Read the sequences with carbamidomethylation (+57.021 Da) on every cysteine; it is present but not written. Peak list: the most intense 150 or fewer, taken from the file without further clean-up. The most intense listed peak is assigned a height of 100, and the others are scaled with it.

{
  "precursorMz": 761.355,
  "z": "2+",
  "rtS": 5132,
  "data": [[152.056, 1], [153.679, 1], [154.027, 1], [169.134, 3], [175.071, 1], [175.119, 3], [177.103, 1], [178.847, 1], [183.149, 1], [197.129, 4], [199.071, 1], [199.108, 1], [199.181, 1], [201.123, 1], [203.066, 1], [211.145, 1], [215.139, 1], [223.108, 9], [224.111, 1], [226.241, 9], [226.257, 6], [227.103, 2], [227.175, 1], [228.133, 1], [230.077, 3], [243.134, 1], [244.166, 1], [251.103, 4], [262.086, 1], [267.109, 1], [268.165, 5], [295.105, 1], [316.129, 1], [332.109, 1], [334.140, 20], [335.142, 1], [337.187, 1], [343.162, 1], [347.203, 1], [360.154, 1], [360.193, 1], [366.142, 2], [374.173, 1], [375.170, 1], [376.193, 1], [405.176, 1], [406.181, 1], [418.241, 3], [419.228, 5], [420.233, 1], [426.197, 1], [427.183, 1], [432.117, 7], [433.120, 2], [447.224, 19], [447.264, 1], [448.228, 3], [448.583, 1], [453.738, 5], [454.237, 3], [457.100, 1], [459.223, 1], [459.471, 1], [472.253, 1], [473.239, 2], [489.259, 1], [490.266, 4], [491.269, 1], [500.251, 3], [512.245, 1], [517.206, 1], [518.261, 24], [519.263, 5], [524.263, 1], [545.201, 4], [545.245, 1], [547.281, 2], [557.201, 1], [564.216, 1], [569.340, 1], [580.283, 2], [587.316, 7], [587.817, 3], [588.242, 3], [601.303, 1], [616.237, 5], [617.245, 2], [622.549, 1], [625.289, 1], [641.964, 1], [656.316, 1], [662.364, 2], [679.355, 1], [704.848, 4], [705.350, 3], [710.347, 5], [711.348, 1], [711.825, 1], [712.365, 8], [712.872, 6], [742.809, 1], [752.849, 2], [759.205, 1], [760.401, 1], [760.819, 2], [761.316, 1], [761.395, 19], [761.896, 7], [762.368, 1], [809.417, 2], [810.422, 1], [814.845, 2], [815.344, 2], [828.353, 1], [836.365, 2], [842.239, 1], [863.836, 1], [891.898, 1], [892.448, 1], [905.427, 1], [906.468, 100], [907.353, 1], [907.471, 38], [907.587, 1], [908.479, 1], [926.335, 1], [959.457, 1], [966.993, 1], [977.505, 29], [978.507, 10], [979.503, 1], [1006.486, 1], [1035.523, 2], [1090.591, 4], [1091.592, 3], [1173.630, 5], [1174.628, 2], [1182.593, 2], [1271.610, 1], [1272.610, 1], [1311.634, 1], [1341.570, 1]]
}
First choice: SYT(ph)LAPVYEAATR [99%]
Modifications: phosphorylation on T3 | Molecular formula: C65H101N16O24P | Monoisotopic mass: 1520.6912 Da | Bonds covered: 10 of 12 | Residues the ladder does not order: S1-Y2, A11-T12
Fragment annotation:
PV-CO internal 169.134
y1 175.119
PV internal 197.129
a2 223.108
a2 13C 224.111
b2 251.103
T(ph)L-CO internal 267.109
APV internal 268.165
T(ph)L internal 295.105
b3-H3PO4 334.140
b3-H3PO4 13C 335.142
y3 347.203
PVY internal 360.193
T(ph)LA internal 366.142
y4 418.241
b3 432.117
b3 13C 433.120
b4-H3PO4 447.224
b4-H3PO4 13C 448.228
y8(2+) 453.738
y8(2+) 13C 454.237
y9(2+) 489.259
a4 517.206
b5-H3PO4 518.261
b5-H3PO4 13C 519.263
b4 545.201
y5 547.281
y11-H3PO4(2+) 587.316
y11-H3PO4(2+) 13C 587.817
a5 588.242
b5 616.237
b5 13C 617.245
y6 710.347
y6 13C 711.348
parent-H3PO4(2+) 712.365
parent-H3PO4(2+) 13C 712.872
y7 809.417
y7 13C 810.422
y8 906.468
y8 13C 907.471
y8 13C2 908.479
y9 977.505
y9 13C 978.507
y9 13C2 979.503
b9-H3PO4 1006.486
y10 1090.591
y10 13C 1091.592
y11-H3PO4 1173.630
y11-H3PO4 13C 1174.628
y11 1271.610
y11 13C 1272.610

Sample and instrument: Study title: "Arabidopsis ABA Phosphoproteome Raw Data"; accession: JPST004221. The sample is from Arabidopsis thaliana. Sample details: strain: Col-0; genotype: wild type; material: root; treatment: abscisic acid (ABA); dose: 50 µM; time: 0 min; extract: phosphopeptide enrichment (HAMMOC). Enzyme: trypsin. MS/MS on Q Exactive, fragmentation by HCD.